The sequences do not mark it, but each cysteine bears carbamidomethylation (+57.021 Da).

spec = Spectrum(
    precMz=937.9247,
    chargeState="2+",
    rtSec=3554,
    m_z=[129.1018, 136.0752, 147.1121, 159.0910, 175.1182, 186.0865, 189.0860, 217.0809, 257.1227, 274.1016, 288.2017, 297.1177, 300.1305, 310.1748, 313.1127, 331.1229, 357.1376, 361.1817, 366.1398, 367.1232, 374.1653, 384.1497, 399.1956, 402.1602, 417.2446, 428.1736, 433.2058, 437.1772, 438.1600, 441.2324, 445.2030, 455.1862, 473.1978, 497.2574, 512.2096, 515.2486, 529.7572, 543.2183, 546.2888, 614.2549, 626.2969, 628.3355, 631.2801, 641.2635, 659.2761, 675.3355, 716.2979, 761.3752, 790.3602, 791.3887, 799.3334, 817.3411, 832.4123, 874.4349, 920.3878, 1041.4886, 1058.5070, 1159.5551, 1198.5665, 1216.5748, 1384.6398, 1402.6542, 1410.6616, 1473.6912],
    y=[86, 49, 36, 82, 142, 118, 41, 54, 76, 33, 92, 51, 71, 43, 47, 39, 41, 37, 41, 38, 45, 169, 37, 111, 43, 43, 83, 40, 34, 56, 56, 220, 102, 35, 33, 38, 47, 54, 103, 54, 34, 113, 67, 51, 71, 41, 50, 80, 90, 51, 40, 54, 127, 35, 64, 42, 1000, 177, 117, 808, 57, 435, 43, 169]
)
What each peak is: y1 +R 175.1182, y2 +L 288.2017, y3 +E 417.2446, y4 +E 546.2888, y6 +SQ 761.3752, y7 +A 832.4123, y9 +PE 1058.5070, y9²⁺ 529.7572, y10 +T 1159.5551, y11 +G 1216.5748, y12 +W 1402.6542, y13 +A 1473.6912, b2 +SE 217.0809, b3 +G 274.1016, b4 +G 331.1229, b5 +A 402.1602, b6 +A 473.1978, b7 +W 659.2761, b8 +G 716.2979, b9 +T 817.3411, y9-NH3 1041.4886, y11-H2O 1198.5665, y12-H2O 1384.6398, b4-H2O 313.1127, b5-H2O 384.1497, b6-H2O 455.1862, b7-H2O 641.2635, b9-H2O 799.3334, a2 189.0860, a5 374.1653, a6 445.2030, a7 631.2801, internal GGA 186.0865, internal GGAA 257.1227, imm W 159.0910
Possible sequences:
- SEGGAAWGTPEASQEELR (0.99)
Modifications: none
Elemental formula: C78H119N23O31
Error: -5.0 ppm
Bonds covered: 14 of 17
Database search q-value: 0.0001
From protein: Striated muscle-specific serine/threonine-protein kinase (Speg, Q62407)
Position in protein: 445-462
Order not fixed by the main ion series: S1-E2, P10-E11, S13-Q14

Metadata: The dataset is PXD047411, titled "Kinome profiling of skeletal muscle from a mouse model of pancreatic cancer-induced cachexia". Sample origin: Mus musculus. Sample details: strain: C57BL/6J; material: quadriceps muscle; extract: multiplexed kinase inhibitor bead enrichment. Proteolytic enzyme: trypsin. The spectra come from Q Exactive HF, and fragmentation was by HCD.